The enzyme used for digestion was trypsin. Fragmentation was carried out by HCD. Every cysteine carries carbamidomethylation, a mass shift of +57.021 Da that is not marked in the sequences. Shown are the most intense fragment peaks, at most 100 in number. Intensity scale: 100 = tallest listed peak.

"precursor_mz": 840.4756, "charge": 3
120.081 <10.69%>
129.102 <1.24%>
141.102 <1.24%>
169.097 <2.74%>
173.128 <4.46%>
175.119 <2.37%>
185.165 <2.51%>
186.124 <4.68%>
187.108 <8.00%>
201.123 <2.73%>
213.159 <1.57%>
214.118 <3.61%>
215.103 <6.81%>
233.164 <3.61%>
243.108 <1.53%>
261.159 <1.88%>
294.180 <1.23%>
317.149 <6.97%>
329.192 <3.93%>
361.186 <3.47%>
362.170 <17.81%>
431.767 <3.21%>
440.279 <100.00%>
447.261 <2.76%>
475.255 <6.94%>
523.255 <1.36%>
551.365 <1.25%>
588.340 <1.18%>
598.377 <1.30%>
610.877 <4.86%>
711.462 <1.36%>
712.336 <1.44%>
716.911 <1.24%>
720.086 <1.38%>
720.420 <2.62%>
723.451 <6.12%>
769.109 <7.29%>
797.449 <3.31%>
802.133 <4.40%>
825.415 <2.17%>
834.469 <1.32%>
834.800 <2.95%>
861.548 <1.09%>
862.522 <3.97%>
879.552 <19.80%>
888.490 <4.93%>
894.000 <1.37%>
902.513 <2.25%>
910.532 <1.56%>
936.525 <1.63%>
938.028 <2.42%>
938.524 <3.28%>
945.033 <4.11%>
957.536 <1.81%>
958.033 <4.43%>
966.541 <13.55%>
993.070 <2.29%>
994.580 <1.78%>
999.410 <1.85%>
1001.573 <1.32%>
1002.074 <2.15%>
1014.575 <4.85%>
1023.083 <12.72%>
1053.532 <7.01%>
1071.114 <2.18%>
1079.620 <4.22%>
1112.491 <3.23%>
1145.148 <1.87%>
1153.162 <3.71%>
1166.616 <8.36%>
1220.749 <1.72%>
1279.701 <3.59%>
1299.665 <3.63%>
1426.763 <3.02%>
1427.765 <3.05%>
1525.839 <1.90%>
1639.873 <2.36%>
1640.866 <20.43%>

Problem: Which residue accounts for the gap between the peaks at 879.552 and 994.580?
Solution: The residue mass of aspartate (D) is 115.027, which matches the gap of 115.028.

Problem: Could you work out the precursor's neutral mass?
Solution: M = (m/z − 1.00728) × 3 = 2518.405 Da.

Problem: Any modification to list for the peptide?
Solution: Yes, this peptide has deamidation on N1.

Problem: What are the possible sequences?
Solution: N(+0.98)VFIIGATNRPDIIDPAILRPGR, 0.98

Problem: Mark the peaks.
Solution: 120.081 F immonium, 141.102 PA-CO internal, 169.097 PA internal, 175.119 y1, 187.108 a2, 215.103 b2, 233.164 FI-CO internal, 261.159 FI internal, 329.192 y3, 362.170 b3, 431.767 y8-NH3++, 440.279 y8++, 447.261 a4, 475.255 b4, 551.365 PAILR internal, 588.340 b5, 598.377 y5, 610.877 y11++, 711.462 y6, 716.911 y13++, 720.086 y20+++, 720.420 y20+++ isotope, 769.109 y21+++, 802.133 y22+++, 834.469 parent-H2O+++, 834.800 parent-NH3+++, 862.522 y8-NH3, 879.552 y8, 894.000 y16-NH3++, 902.513 y16++, 938.028 y17++, 938.524 y17++ isotope, 957.536 y18-H2O++, 958.033 y18-NH3++, 966.541 y18++, 994.580 y9, 1014.575 y19-NH3++, 1023.083 y19++, 1071.114 y20-NH3++, 1079.620 y20++, 1153.162 y21++, 1220.749 y11, 1299.665 b12, 1525.839 b14, 1640.866 b15